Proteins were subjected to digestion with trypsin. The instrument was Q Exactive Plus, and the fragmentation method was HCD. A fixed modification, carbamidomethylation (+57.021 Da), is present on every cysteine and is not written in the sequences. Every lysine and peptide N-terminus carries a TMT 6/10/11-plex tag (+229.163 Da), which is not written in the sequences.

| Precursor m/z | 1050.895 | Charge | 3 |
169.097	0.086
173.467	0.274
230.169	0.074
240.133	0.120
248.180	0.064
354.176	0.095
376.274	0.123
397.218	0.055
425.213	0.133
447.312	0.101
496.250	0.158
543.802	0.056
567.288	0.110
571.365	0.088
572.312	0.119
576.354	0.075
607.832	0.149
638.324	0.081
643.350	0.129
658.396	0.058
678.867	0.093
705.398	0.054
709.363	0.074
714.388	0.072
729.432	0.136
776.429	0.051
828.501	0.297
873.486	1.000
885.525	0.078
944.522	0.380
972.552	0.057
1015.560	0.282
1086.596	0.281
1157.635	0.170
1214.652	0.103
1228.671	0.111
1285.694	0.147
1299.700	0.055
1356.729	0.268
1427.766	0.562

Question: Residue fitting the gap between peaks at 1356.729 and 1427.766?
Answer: The gap comes to 71.037. The residue that fits is alanine (A), residue mass 71.037.

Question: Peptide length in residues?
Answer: Number of residues: 33.

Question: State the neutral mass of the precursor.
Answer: Computed: 3149.663 Da. Method: (m/z − 1.00728) × 3.

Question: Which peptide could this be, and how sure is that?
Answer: DLLSAVGSGGGAAAAPAAGGAAAAAAAPAEEAK (99%)

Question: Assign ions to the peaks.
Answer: 873.49 -> y6 | 1427.77 -> b15 | 944.52 -> y7 | 828.50 -> b6 | 1015.56 -> y8 | 1086.60 -> b10 | 1356.73 -> b14 | 1157.64 -> y10 | 1285.69 -> b13 | 729.43 -> b5 | 425.21 -> internal PAAGGA | 376.27 -> y1 | 240.13 -> internal AAP | 1228.67 -> y11 | 1214.65 -> b12 | 447.31 -> y2 | 354.18 -> internal PAAGG | 571.37 -> b3 | 169.10 -> internal AP | 885.53 -> b7 | 576.35 -> y3 | 230.17 -> cleaved tag | 714.39 -> y14(2+) | 658.40 -> b4 | 972.55 -> b8 | 543.80 -> y9(2+) | 1299.70 -> y12 | 705.40 -> y4 | 776.43 -> y5

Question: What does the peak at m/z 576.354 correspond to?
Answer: The peak at m/z 576.354 comes from y3, that is, the last 3 residues (EAK), charge 1+.